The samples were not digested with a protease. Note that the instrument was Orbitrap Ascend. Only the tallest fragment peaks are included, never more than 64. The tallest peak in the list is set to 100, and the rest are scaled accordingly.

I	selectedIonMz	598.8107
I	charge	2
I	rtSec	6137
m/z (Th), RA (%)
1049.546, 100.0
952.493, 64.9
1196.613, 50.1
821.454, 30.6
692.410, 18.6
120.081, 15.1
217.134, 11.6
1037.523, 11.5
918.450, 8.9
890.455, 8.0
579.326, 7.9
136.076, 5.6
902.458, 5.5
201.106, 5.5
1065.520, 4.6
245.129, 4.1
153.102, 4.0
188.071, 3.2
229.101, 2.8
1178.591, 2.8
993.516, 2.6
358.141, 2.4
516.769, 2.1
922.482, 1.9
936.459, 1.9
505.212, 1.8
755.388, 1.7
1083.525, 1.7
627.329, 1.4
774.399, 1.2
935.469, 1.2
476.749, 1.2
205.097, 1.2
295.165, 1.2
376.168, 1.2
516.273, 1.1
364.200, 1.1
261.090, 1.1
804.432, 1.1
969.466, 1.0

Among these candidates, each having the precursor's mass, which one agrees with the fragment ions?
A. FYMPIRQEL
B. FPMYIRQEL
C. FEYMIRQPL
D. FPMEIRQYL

Option D.

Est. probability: 99%
Ions assigned:
- immonium F, 120.081
- immonium Y, 136.076
- PM-CO internal, 201.106
- a_2, 217.134
- PM internal, 229.101
- b_2, 245.129
- ME internal, 261.090
- y_2, 295.165
- PME internal, 358.141
- b_3, 376.168
- y_7++, 476.749
- b_4, 505.212
- y_8-H2O++, 516.273
- y_8-NH3++, 516.769
- y_4, 579.326
- PMEIR internal, 627.329
- y_5, 692.410
- PMEIRQ internal, 755.388
- b_6, 774.399
- y_6-NH3, 804.432
- y_6, 821.454
- b_7, 902.458
- y_7-NH3, 935.469
- y_7, 952.493
- a_8, 1037.523
- y_8, 1049.546
- b_8, 1065.520
- p, 1196.613